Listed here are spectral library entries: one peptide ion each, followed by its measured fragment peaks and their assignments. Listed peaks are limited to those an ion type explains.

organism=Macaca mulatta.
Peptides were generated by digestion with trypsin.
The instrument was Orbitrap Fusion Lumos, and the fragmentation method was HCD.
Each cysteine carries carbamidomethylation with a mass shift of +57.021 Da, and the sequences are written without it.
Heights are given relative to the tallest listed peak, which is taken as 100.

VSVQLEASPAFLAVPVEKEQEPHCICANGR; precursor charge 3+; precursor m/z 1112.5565
> 159.113=10 <a2>
> 169.096=8 <b2-H2O>
> 187.108=19 <b2>
> 197.128=10 <int. VP>
> 214.155=9 <int. QL-CO>
> 228.135=32 <int. VQ>
> 242.151=10 <int. QL>
> 268.166=32 <b3-H2O>
> 297.156=11 <int. SVQ-H2O>
> 315.168=29 <int. SVQ>
> 316.167=22 <int. PAF>
> 341.220=10 <int. VQL>
> 371.195=11 <int. QLE>
> 414.237=18 <b4>
> 428.252=20 <int. SVQL>
> 500.290=40 <int. PAFLA>
> 527.319=10 <b5>
> 577.249=14 <y5>
> 599.359=26 <int. PAFLAV>
> 850.368=10 <y7>
> 953.938=8 <y16-NH3²⁺>
> 962.447=69 <y16²⁺>
> 1047.496=10 <y18²⁺>
> 1048.006=16 <y18²⁺ M+1>
> 1084.480=70 <y9>
> 1104.046=12 <y19²⁺>
> 1104.557=20 <y19²⁺ M+1>
> 1213.532=15 <y10>
> 1261.620=59 <y22²⁺>
> 1305.131=22 <y23²⁺>
> 1305.635=49 <y23²⁺ M+1>
> 1332.130=10 <y24-NH3²⁺>
> 1340.659=21 <y24²⁺>
> 1341.156=42 <y24²⁺ M+1>
> 1396.664=10 <y25-NH3²⁺>
> 1405.177=20 <y25²⁺>
> 1405.674=45 <y25²⁺ M+1>
> 1461.733=9 <y26²⁺>
> 1470.634=13 <y12>
> 1598.710=15 <y13>
> 1923.882=100 <y16>
Probability correct: 0.99

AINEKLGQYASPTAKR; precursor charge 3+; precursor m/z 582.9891
> 157.134=100 <a2>
> 175.119=14 <y1>
> 185.129=23 <b2>
> 244.094=8 <int. NE>
> 286.681=29 <y5²⁺>
> 299.173=7 <b3>
> 330.197=18 <y6²⁺>
> 365.716=4 <y7²⁺>
> 372.188=4 <int. NEK>
> 374.251=5 <y3>
> 428.218=4 <b4>
> 447.246=5 <y8²⁺>
> 475.301=12 <y4>
> 485.277=10 <int. INEK>
> 509.276=6 <b9²⁺>
> 521.617=5 <y14³⁺>
> 521.952=5 <y14³⁺ M+1>
> 539.788=5 <y10²⁺>
> 559.315=8 <y15³⁺>
> 572.354=83 <y5>
> 576.990=4 <p-H2O³⁺>
> 577.318=7 <p-NH3³⁺>
> 596.329=5 <y11²⁺>
> 642.365=4 <y6-NH3>
> 659.386=71 <y6>
> 724.899=10 <y13²⁺>
> 726.416=5 <b7>
> 730.422=41 <y7>
> 772.913=10 <y14-H2O²⁺>
> 773.411=18 <y14-NH3²⁺>
> 781.920=79 <y14²⁺>
> 838.459=5 <y15²⁺>
> 854.474=29 <b8>
> 893.486=24 <y8>
> 1017.537=8 <b9>
> 1021.545=5 <y9>
> 1078.564=23 <y10>
> 1088.574=4 <b10>
> 1175.600=4 <b11>
> 1191.647=12 <y11>
Probability correct: 0.99

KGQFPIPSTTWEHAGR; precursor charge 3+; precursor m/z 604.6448
> 159.092=38 <imm. W>
> 175.119=14 <y1>
> 185.092=12 <int. PS>
> 220.622=9 <y4²⁺>
> 303.178=23 <y3>
> 378.185=17 <y6²⁺>
> 440.237=57 <y4>
> 444.224=13 <b4-NH3>
> 461.252=50 <b4>
> 522.748=12 <y9²⁺>
> 558.304=18 <b5>
> 569.281=55 <y5>
> 571.276=72 <y10²⁺>
> 598.646=13 <p-H2O³⁺>
> 643.391=19 <a6>
> 671.389=83 <b6>
> 676.343=14 <y12²⁺>
> 755.362=58 <y6>
> 856.412=30 <y7>
> 938.521=14 <b9-H2O>
> 957.467=17 <y8>
> 1044.488=25 <y9>
> 1057.572=29 <b10>
> 1141.537=100 <y10>
Probability correct: 0.99

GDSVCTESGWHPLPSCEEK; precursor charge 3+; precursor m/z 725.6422
> 173.056=16 <b2>
> 203.104=8 <y3²⁺>
> 242.077=32 <b3-H2O>
> 258.145=8 <y2-H2O>
> 260.088=37 <b3>
> 276.155=8 <y2>
> 341.146=20 <b4-H2O>
> 713.825=17 <y12²⁺>
> 714.326=22 <y12²⁺ M+1>
> 749.315=55 <y6>
> 778.351=20 <y13²⁺>
> 828.870=42 <y14²⁺>
> 900.378=14 <y15-NH3²⁺>
> 908.887=86 <y15²⁺>
> 959.451=100 <y8>
> 1001.940=8 <y17²⁺>
> 1096.510=18 <y9>
Probability correct: 0.99